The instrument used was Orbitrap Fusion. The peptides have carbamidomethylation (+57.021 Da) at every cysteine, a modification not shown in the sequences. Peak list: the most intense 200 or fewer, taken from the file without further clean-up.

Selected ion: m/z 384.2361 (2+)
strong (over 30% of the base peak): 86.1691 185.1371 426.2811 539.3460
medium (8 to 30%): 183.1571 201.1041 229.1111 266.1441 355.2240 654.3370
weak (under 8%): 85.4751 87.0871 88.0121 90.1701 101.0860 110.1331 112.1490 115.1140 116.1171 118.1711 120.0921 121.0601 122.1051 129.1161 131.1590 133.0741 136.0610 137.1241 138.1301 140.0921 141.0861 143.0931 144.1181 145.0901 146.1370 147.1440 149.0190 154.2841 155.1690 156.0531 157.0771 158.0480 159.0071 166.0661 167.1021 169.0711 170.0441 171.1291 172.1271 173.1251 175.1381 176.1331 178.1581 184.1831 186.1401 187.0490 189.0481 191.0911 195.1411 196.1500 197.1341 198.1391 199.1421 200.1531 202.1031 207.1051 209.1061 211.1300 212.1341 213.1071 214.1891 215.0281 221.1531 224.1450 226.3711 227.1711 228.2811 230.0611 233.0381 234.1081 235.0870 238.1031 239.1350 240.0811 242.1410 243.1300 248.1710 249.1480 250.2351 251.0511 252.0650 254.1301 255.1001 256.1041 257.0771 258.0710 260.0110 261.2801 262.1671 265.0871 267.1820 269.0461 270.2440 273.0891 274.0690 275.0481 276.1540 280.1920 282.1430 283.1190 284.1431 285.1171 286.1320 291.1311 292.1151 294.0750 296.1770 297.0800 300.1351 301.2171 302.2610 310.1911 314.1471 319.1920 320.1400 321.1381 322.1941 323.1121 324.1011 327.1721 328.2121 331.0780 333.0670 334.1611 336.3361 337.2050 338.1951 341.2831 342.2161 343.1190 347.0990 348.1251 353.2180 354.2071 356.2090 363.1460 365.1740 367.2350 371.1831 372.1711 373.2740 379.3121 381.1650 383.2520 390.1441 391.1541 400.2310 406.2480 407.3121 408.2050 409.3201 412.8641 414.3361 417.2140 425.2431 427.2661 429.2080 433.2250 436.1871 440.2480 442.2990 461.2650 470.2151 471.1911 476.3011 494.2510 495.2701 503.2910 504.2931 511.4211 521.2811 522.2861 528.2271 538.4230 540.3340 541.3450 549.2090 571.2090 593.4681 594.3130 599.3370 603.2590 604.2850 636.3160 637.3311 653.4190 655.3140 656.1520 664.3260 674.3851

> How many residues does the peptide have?
7 residues long.

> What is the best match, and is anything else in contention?
LDIAAVR(+10) (confidence 98%)

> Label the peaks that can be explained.
- y4, 426.2811
- y5, 539.3460
- b2, 229.1111
- y3, 355.2240
- y6-NH3, 637.3311
- y3-NH3, 338.1951
- y6-NH3(2+), 319.1920

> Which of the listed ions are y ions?
y3, y4 and y5.